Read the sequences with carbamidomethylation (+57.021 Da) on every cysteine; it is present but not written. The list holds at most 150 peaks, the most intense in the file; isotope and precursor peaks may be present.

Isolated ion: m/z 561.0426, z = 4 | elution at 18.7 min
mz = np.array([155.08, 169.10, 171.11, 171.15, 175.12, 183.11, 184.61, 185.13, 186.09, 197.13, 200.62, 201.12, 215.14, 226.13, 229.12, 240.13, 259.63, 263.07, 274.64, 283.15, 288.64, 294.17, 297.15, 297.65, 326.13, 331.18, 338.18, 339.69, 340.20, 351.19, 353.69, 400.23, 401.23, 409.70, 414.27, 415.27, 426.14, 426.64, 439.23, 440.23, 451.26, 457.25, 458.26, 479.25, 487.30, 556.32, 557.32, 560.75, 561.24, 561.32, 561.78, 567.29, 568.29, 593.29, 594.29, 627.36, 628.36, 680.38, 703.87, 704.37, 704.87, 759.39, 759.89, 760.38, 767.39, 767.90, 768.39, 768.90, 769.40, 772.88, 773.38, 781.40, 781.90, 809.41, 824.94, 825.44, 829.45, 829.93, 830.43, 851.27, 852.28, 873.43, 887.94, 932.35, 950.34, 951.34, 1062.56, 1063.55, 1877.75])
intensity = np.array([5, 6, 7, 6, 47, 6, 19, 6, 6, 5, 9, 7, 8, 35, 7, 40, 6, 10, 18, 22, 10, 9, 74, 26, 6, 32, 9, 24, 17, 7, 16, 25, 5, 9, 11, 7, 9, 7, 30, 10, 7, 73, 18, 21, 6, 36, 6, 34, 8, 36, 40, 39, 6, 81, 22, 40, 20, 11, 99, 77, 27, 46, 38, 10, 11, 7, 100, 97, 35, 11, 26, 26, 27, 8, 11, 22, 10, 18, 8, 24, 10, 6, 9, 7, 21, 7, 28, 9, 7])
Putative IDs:
1. RHGQNLESTRPGVEIQTYR | 99%
Chemical formula: C94H153N33O31
Calculated mass: 2240.1410 Da
Share of listed intensity explained: 58%
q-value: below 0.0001
Source protein: Alpha-ketoglutaric semialdehyde dehydrogenase xylA (xylA, A0A0H3C801)
Protein's organism: Caulobacter vibrioides
Fragment matches:
mz,ion
175.12,y1
338.18,y2
439.23,y3
567.29,y4
680.38,y5
809.41,y6
1062.56,y9
703.87,y12^2
768.39,y13^2
824.94,y14^2
294.17,b2
351.19,b3
479.25,b4
240.13,b4^2
593.29,b5
297.15,b5^2
353.69,b6^2
781.40,b14^2
759.39,y13-H2O^2
288.64,b5-NH3^2
409.70,b7-NH3^2
772.88,b14-NH3^2
451.26,a4
155.08,PG internal
186.09,GQ internal
201.12,VE-CO internal
229.12,VE internal
297.65,b5^2 iso1
440.23,y3 iso1
568.29,y4 iso1
594.29,b5 iso1
704.37,y12^2 iso1
704.87,y12^2 iso2
759.89,y13-H2O^2 iso1
760.38,y13-H2O^2 iso2
768.90,y13^2 iso1
769.40,y13^2 iso2
781.90,b14^2 iso1

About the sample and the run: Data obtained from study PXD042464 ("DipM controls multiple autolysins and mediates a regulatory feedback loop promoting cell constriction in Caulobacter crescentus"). The sample comes from Caulobacter vibrioides. Sample details: strain: NA1000 derivative; material: cells; extract: anti-FLAG co-immunoprecipitation after formaldehyde crosslinking. Digested with trypsin. MS/MS on Q Exactive Plus, fragmentation by HCD.